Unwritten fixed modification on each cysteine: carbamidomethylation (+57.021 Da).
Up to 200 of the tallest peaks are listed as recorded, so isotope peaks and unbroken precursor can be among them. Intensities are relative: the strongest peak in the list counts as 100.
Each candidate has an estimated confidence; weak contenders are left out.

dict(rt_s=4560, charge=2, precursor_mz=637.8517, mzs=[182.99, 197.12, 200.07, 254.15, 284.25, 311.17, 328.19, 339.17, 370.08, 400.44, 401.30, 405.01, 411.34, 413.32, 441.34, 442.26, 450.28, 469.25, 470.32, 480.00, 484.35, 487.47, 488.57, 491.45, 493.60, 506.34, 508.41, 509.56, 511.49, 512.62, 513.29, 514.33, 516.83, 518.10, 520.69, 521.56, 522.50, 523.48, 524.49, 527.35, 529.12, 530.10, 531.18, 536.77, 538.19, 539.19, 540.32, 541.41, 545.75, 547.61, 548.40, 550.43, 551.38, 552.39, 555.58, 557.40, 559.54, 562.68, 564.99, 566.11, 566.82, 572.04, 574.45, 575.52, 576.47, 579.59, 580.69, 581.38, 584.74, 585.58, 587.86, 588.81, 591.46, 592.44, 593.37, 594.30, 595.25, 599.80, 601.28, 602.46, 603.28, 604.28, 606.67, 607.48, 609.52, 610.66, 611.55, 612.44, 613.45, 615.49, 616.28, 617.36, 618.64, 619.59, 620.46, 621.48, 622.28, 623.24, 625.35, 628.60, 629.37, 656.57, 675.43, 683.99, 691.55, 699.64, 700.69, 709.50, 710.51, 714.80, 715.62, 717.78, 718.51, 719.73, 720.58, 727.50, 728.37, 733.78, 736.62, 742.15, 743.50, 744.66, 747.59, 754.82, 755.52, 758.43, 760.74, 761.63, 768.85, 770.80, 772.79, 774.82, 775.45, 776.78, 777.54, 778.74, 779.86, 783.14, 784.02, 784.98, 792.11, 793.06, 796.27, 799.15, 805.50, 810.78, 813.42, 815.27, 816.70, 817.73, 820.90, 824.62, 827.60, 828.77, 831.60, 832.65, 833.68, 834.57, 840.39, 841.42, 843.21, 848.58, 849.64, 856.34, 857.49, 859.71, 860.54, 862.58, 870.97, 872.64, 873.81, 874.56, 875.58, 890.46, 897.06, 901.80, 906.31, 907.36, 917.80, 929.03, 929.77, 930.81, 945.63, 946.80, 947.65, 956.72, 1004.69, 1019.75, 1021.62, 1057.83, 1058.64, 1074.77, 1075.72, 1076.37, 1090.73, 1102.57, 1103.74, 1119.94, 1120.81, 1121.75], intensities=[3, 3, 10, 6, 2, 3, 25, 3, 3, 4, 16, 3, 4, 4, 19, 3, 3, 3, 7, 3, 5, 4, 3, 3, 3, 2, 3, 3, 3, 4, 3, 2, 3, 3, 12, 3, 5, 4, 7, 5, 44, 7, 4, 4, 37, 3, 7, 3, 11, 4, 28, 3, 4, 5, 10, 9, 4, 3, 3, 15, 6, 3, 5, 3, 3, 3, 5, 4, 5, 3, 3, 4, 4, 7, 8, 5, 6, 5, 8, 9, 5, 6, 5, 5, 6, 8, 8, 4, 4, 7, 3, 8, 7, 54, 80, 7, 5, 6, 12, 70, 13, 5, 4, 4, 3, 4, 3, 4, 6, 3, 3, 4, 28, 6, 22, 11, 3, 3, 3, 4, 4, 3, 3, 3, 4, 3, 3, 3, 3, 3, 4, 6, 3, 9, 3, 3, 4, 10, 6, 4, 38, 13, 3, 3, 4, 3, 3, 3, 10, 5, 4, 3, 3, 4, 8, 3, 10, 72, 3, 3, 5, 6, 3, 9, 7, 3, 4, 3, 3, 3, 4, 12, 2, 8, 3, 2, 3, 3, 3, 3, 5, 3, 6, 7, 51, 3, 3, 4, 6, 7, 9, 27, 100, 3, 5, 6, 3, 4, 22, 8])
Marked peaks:
401.30	y3
548.40	y4
619.59	y5
720.58	y6
834.57	y7
947.65	y8
1075.72	y9
200.07	b2
328.19	b3
441.34	b4
727.50	b7
874.56	b8
1021.62	b9
1120.81	b10
1058.64	y9-NH3
709.50	b7-H2O
413.32	a4
602.46	y5-NH3 or y10++
628.60	p-H2O++
442.26	b4 iso1
728.37	b7 iso1
875.58	b8 iso1
1121.75	b10 iso1
Shortlist:
1. AQQINTAFFVK[Label:13C(6)15N(2)] (confidence 0.99)
Calculated mass: 1273.6910 Da; Mass error: -1.7 ppm; Share of listed intensity explained: 35%; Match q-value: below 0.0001; Order not fixed by the main ion series: A1-Q2

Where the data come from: Derived from Staphylococcus aureus subsp. aureus str. Newman. Protease used: trypsin. Dissociation method: CID. Fragments were measured at unit resolution, so match them within 0.5 m/z.